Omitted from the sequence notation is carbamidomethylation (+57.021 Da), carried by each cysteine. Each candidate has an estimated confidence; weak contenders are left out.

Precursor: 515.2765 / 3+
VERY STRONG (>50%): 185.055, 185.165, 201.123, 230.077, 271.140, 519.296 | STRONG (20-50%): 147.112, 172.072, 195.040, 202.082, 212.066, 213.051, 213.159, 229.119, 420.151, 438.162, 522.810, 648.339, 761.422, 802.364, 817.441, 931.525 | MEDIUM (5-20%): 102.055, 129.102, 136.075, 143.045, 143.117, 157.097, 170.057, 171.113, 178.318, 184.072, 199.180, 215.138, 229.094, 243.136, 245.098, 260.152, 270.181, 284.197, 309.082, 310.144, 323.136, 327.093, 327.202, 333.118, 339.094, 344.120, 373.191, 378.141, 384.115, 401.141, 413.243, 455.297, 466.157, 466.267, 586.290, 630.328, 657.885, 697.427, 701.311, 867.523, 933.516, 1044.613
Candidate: DNNGVIGLLEPM[+15.9949]KK (confidence 99%)
PTMs: oxidation on M12 | Elemental formula: C66H114N18O22S | Precursor error: +0.1 ppm | Explained intensity: 49% | Bond coverage: 9 of 13 | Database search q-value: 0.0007 | Residues whose order the peaks leave open: D1-N2, G7-L8, P11-K13
Interpreted peaks:
- Imm-E, 102.06
- y1-H2O, 129.10
- y1, 147.11
- a2, 202.08
- b2-H2O, 212.07
- b2-NH3, 213.05
- b2, 230.08
- y4 2+, 260.15
- internal GVI, 270.18
- internal NGV, 271.14
- internal IGL, 284.20
- b3-NH3, 327.09
- internal GVIG, 327.20
- b3, 344.12
- internal PM[+15.9949]K, 373.19
- b4-NH3, 384.12
- b4, 401.14
- y4-CH4SO, 455.30
- y8 2+, 466.27
- y4, 519.30
- y9 2+, 522.81
- y5-H2O, 630.33
- y5, 648.34
- y6-CH4SO, 697.43
- y6, 761.42
- y8, 931.53
- y9, 1044.61

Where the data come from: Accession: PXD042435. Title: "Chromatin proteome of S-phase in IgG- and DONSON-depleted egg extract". The material is from Xenopus laevis. Experimental condition: material: egg extract replicating chromatin; fraction: band 09. Peptides were generated by digestion with trypsin. Instrument used: Orbitrap Fusion Lumos.